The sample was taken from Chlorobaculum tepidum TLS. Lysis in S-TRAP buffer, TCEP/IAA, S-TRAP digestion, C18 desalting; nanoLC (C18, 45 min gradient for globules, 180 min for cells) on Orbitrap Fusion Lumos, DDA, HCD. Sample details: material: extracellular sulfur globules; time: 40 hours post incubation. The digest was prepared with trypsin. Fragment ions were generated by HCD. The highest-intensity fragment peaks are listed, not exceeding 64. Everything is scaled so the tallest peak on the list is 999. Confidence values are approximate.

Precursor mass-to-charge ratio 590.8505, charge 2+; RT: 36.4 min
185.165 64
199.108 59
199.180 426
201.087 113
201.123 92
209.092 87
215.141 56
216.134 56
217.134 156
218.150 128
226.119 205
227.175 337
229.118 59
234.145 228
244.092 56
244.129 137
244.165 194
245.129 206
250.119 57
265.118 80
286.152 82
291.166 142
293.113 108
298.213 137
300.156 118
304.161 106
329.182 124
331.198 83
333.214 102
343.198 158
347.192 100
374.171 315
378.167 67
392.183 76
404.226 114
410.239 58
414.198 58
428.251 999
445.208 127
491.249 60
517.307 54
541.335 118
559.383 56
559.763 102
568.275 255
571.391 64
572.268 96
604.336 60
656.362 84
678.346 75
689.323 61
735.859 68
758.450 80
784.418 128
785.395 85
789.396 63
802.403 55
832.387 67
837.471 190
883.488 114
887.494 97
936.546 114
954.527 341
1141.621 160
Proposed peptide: ILAVQDIPPSK (99%)
Calculated monoisotopic mass: 1179.6863 Da
Share of listed intensity explained: 37%
Bond coverage: 8 of 10
Residues whose order the peaks leave open: S10-K11
Assigned peaks:
  199.180 a2
  216.134 y2-H2O
  227.175 b2
  234.145 y2
  298.213 b3
  331.198 y3
  410.239 y4-H2O
  414.198 int. AVQD
  428.251 y4
  541.335 y5
  656.362 y6
  784.418 y7
  883.488 y8
  954.527 y9